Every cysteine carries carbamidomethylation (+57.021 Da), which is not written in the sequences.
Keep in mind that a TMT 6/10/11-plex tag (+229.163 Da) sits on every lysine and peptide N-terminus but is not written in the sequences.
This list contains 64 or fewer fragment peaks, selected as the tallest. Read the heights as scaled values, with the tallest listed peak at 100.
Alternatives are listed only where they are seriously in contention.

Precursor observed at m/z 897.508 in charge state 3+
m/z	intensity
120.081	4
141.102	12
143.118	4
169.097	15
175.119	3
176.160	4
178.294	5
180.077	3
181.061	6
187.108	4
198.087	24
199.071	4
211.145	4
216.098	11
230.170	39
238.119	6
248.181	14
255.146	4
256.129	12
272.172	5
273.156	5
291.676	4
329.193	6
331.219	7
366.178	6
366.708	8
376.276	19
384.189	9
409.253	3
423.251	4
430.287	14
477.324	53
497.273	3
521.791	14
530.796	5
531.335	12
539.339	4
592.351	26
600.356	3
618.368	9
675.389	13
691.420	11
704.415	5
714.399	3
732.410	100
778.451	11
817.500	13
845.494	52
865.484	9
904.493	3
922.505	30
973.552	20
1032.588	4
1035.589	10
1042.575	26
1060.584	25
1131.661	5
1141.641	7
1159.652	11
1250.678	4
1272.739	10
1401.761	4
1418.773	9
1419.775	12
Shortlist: {"TVTSGGIQSVLPASQLGSSVDTK": "firm"}
Calculated monoisotopic mass: 2689.4904 Da; Bonds covered: 20 of 22; From protein: Rab11 family-interacting protein 5 (Rab11fip5, Q8R361); Location: 553-575; Species: Mus musculus; Residues whose order the peaks leave open: P12-A13, S14-Q15
Fragment assignments:
- 141.102: int. PA-CO
- 169.097: int. PA
- 187.108: int. SV
- 198.087: int. QS-H2O
- 211.145: int. LP
- 216.098: int. QS
- 230.170: intact tag
- 238.119: int. PAS-H2O
- 256.129: int. PAS
- 331.219: b1
- 376.276: y1
- 384.189: int. PASQ
- 430.287: b2
- 477.324: y2
- 497.273: int. PASQL
- 531.335: b3
- 592.351: y3
- 600.356: b4-H2O
- 618.368: b4
- 675.389: b5
- 691.420: y4
- 704.415: a6
- 714.399: b6-H2O
- 732.410: b6
- 778.451: y5
- 817.500: a7
- 845.494: b7
- 865.484: y6
- 904.493: y7-H2O
- 922.505: y7
- 973.552: b8
- 1032.588: a9
- 1035.589: y8
- 1042.575: b9-H2O
- 1060.584: b9
- 1131.661: a10
- 1141.641: b10-H2O
- 1159.652: b10
- 1250.678: y10
- 1272.739: b11
- 1418.773: y12
- 1419.775: y12 M+1

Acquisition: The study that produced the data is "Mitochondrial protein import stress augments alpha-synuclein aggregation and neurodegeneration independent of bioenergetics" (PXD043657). Sample organism: Mus musculus. Experimental condition: material: spinal cord, Triton X-100 insoluble fraction; extract: 0.5% Triton X-100 insoluble fraction. The digesting enzyme was trypsin. MS instrument: Orbitrap Fusion Lumos.